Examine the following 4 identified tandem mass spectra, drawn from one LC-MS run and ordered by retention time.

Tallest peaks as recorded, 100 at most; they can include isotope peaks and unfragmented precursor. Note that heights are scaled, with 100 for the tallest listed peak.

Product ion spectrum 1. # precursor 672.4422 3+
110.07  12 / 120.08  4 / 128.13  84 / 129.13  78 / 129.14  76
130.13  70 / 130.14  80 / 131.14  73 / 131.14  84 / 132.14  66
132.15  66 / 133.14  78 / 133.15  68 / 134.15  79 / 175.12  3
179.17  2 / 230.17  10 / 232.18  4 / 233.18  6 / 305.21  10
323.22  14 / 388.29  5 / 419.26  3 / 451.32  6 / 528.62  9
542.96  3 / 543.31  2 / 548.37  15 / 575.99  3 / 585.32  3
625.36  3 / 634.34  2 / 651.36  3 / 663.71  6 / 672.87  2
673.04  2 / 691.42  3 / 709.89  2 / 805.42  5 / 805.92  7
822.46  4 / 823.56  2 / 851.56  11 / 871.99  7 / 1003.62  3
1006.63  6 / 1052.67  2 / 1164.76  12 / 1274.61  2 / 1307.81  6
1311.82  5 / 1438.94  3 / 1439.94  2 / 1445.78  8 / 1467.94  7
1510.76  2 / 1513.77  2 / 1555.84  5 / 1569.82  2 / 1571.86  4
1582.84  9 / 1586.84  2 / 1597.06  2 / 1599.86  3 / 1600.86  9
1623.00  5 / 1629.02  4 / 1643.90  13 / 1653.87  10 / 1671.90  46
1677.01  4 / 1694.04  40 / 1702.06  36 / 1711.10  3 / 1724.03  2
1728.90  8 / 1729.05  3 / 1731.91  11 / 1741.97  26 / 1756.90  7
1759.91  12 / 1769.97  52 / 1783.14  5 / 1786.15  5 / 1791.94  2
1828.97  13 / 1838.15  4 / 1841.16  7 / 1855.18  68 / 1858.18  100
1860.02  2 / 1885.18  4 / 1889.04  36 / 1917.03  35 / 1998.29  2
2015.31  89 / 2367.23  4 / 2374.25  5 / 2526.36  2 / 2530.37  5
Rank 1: (+304.21)-K(+304.21)NSPK(+304.21)PK(+304.21) (good, 85%)
Fragment annotation:
128.13 → tag reporter
129.13 → tag reporter
129.14 → tag reporter
130.13 → tag reporter
130.14 → tag reporter
131.14 → tag reporter
131.14 → tag reporter
132.14 → tag reporter
132.15 → tag reporter
133.14 → tag reporter
133.15 → tag reporter
134.15 → tag reporter
305.21 → intact tag
451.32 → y1+
548.37 → y2+
823.56 → a2+
851.56 → b2+
1164.76 → y5+
1467.94 → b5+
2015.31 → p+

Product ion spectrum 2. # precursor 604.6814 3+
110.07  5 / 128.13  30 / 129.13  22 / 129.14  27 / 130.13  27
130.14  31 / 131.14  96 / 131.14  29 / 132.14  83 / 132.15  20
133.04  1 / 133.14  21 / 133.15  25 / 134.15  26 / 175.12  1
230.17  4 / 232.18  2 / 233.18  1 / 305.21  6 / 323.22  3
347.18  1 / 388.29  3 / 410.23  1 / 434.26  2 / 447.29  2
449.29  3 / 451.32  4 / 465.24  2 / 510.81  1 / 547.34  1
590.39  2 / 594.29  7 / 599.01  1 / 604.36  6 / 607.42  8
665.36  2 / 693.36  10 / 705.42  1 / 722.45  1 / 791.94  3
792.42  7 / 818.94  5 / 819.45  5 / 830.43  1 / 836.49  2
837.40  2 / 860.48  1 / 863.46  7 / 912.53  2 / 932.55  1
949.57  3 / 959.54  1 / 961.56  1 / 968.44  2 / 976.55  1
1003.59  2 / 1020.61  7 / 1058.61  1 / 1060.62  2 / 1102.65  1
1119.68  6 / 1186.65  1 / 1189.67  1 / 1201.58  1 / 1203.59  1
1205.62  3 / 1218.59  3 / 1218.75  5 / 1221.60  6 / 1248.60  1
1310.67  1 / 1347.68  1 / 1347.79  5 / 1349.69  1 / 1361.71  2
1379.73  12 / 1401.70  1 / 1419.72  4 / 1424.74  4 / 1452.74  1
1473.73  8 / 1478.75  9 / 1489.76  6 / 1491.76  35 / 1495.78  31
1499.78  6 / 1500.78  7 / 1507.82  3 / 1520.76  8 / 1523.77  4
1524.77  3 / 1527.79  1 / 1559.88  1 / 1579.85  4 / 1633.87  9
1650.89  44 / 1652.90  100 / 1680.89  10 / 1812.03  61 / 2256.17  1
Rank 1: (+304.21)-C(+57.02)EVVALNDRK(+304.21) (firm, 99%)
Fragment annotation:
128.13 → tag reporter
129.13 → tag reporter
129.14 → tag reporter
130.13 → tag reporter
130.14 → tag reporter
131.14 → tag reporter
131.14 → tag reporter
132.14 → tag reporter
132.15 → tag reporter
133.04 → imm. C(cam)
133.14 → tag reporter
133.15 → tag reporter
134.15 → tag reporter
305.21 → intact tag
410.23 → y4-NH3++
451.32 → y1+
465.24 → b1+
510.81 → y6++
590.39 → y2-NH3+
594.29 → b2+
599.01 → p-NH3+++
607.42 → y2+
665.36 → a3+
693.36 → b3+
705.42 → y3-NH3+
722.45 → y3+
792.42 → b4+
836.49 → y4+
863.46 → b5+
932.55 → y5-NH3+
949.57 → y5+
976.55 → b6+
1003.59 → y6-NH3+
1020.61 → y6+
1102.65 → y7-NH3+
1119.68 → y7+
1205.62 → b8+
1218.75 → y8+
1347.79 → y9+
1361.71 → b9+
1812.03 → p+

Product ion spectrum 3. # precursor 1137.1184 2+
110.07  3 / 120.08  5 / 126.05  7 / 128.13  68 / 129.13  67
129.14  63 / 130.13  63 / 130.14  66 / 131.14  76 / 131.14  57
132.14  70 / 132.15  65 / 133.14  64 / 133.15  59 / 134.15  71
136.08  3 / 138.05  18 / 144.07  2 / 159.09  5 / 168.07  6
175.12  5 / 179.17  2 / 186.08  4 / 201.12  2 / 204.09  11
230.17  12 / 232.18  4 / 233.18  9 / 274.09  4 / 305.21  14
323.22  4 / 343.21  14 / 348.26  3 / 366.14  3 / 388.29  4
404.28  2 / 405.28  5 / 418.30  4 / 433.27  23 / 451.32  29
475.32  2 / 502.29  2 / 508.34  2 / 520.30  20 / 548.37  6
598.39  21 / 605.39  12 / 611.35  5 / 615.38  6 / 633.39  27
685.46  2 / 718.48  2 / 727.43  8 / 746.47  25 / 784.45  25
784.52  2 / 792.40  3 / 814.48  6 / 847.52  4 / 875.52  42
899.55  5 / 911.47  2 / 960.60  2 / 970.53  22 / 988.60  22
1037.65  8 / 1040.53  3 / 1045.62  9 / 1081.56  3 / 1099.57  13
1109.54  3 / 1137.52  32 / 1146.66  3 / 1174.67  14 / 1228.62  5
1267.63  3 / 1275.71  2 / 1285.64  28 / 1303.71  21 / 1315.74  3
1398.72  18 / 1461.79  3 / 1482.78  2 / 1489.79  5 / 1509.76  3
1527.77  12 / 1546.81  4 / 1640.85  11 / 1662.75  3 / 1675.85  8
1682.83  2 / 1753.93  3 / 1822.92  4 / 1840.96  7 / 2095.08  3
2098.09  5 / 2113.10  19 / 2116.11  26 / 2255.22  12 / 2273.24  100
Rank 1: (+304.21)-QSILELGEEWGEFK(+304.21) (firm, 99%)
Fragment annotation:
120.08 → imm. F
128.13 → tag reporter
129.13 → tag reporter
129.14 → tag reporter
130.13 → tag reporter
130.14 → tag reporter
131.14 → tag reporter
131.14 → tag reporter
132.14 → tag reporter
132.15 → tag reporter
133.14 → tag reporter
133.15 → tag reporter
134.15 → tag reporter
159.09 → imm. W
201.12 → SI internal
305.21 → intact tag
405.28 → a1+
433.27 → b1+
451.32 → y1+
502.29 → b2-H2O+
520.30 → b2+
598.39 → y2+
605.39 → a3+
615.38 → b3-H2O+
633.39 → b3+
718.48 → a4+
727.43 → y3+
746.47 → b4+
784.45 → y4+
847.52 → a5+
875.52 → b5+
960.60 → a6+
970.53 → y5+
988.60 → b6+
1045.62 → b7+
1081.56 → y6-H2O+
1099.57 → y6+
1146.66 → a8+
1174.67 → b8+
1228.62 → y7+
1267.63 → y8-H2O+
1275.71 → a9+
1285.64 → y8+
1303.71 → b9+
1398.72 → y9+
1461.79 → a10+
1489.79 → b10+
1509.76 → y10-H2O+
1527.77 → y10+
1546.81 → b11+
1640.85 → y11+
1675.85 → b12+
1753.93 → y12+
1822.92 → b13+
1840.96 → y13+
2273.24 → p+

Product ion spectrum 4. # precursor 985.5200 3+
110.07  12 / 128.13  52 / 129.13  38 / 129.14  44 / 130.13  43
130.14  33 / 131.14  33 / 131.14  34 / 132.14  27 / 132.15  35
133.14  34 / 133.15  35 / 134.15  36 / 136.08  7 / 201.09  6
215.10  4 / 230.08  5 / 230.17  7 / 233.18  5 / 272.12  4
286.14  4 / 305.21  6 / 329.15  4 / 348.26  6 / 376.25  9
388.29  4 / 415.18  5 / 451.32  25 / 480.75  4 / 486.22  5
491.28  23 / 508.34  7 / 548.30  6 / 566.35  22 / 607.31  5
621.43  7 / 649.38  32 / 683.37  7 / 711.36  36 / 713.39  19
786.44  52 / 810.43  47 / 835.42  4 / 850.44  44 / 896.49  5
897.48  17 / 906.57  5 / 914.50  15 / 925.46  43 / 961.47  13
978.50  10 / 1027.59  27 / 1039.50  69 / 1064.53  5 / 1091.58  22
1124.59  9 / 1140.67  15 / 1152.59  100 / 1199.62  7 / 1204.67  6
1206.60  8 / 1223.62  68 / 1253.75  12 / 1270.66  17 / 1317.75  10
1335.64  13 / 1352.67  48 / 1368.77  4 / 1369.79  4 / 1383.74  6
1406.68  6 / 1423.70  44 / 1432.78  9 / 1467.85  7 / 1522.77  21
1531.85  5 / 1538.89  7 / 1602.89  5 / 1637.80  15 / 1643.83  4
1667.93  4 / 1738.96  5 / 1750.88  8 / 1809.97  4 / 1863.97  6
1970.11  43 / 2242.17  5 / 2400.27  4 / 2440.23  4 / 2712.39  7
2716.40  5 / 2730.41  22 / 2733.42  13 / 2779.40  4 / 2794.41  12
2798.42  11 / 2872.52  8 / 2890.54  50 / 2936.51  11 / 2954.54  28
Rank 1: (+304.21)-ADGYVDNLAEAVDLLLQHM(+15.99)DK(+304.21) (firm, 99%)
Fragment annotation:
110.07 → imm. H
128.13 → tag reporter
129.13 → tag reporter
129.14 → tag reporter
130.13 → tag reporter
130.14 → tag reporter
131.14 → tag reporter
131.14 → tag reporter
132.14 → tag reporter
132.15 → tag reporter
133.14 → tag reporter
133.15 → tag reporter
134.15 → tag reporter
136.08 → imm. Y
201.09 → AE internal
215.10 → VD internal
230.08 → DN internal
272.12 → AEA internal
286.14 → AVD internal
305.21 → intact tag
329.15 → VDN internal
348.26 → a1+
376.25 → b1+
415.18 → EAVD internal
451.32 → y1+
480.75 → y5-H2O++
491.28 → b2+
548.30 → b3+
566.35 → y2+
649.38 → y3-CH4SO+
683.37 → a4+
711.36 → b4+
713.39 → y3+
786.44 → y4-CH4SO+
810.43 → b5+
850.44 → y4+
914.50 → y5-CH4SO+
925.46 → b6+
961.47 → y5-NH3+
978.50 → y5+
1027.59 → y6-CH4SO+
1039.50 → b7+
1091.58 → y6+
1124.59 → a8+
1140.67 → y7-CH4SO+
1152.59 → b8+
1204.67 → y7+
1206.60 → b9-NH3+
1223.62 → b9+
1253.75 → y8-CH4SO+
1317.75 → y8+
1335.64 → b10-NH3+
1352.67 → b10+
1368.77 → y9-CH4SO+
1369.79 → y9-CH4SO+ iso1
1406.68 → b11-NH3+
1423.70 → b11+
1432.78 → y9+
1467.85 → y10-CH4SO+
1522.77 → b12+
1531.85 → y10+
1538.89 → y11-CH4SO+
1602.89 → y11+
1637.80 → b13+
1667.93 → y12-CH4SO+
1738.96 → y13-CH4SO+
1750.88 → b14+
1863.97 → b15+
2242.17 → b18+
2400.27 → y19-CH4SO+
2440.23 → b20-CH4SO+
2954.54 → p+

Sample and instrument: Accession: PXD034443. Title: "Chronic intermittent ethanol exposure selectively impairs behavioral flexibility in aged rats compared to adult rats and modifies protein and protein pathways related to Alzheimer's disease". The biological material was derived from Rattus norvegicus. The sample: material: hippocampus; time: aged (70 weeks old at start); tmt mix: ethanol gavage and water gavage rats; fraction: 2. Proteolysis: trypsin. Acquired on Q Exactive HF.